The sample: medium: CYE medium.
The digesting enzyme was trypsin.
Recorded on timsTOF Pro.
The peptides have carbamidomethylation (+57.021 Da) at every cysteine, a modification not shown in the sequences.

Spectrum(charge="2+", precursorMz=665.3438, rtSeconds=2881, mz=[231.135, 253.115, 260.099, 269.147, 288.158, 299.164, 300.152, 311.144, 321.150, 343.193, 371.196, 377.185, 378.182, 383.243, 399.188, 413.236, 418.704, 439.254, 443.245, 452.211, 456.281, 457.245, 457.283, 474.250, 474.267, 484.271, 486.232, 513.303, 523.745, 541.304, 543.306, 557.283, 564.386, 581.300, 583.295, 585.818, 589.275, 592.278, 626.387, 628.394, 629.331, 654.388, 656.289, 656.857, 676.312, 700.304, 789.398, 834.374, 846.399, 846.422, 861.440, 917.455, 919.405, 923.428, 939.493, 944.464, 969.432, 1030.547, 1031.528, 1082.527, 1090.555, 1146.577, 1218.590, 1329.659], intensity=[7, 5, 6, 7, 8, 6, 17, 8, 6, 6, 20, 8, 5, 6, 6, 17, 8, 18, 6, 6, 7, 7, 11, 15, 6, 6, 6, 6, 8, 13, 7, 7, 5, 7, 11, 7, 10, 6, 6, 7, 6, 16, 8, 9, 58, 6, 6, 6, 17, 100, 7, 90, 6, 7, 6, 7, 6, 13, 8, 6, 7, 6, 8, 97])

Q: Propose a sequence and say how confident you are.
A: LGELAGISDPETK (near certain)

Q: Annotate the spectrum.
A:
* 231.135 = y2-17
* 300.152 = b3
* 413.236 = b4
* 456.281 = a5
* 474.250 = y4
* 484.271 = b5
* 513.303 = a6
* 541.304 = b6
* 589.275 = y5
* 626.387 = a7
* 654.388 = b7
* 676.312 = y6
* 789.398 = y7
* 846.422 = y8
* 917.455 = y9
* 1030.547 = y10
* 1082.527 = b11

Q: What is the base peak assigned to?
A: The m/z 846.422 peak is y8, meaning the last 8 residues (GISDPETK), charge 1+.

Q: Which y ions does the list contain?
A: y4, y5, y6, y7, y8, y9 and y10.

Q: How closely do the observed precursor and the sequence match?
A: The expected m/z is 665.3485, making the error -7.0 ppm.